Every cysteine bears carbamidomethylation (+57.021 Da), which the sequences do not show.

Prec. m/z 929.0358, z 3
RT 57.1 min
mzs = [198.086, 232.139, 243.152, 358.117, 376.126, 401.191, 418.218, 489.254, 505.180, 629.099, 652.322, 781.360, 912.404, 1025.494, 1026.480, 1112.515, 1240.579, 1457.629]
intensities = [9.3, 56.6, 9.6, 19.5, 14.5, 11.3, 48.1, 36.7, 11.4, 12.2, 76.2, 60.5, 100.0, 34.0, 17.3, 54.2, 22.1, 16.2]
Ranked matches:
  CSQEGGGSGSYEEGCQSLMEYAWGR (very strong)
Modified residues: only the fixed ones | Monoisotopic mass: 2784.0850 Da | Mass error: +0.2 ppm | Matched intensity: 92% | Bonds covered: 12 of 24 | Observed mass: 2784.086 Da
Assignments: 232.139 -> y2 | 418.218 -> y3 | 489.254 -> y4 | 652.322 -> y5 | 781.360 -> y6 | 912.404 -> y7 | 1025.494 -> y8 | 1112.515 -> y9 | 1240.579 -> y10 | 1457.629 -> y12 | 376.126 -> b3 | 505.180 -> b4 | 401.191 -> y3-17 | 358.117 -> b3-18

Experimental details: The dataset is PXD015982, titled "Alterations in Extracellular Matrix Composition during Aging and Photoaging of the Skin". Sample organism: Homo sapiens. The sample: material: skin, hip. The digesting enzyme was trypsin. These spectra were measured on LTQ Orbitrap Velos.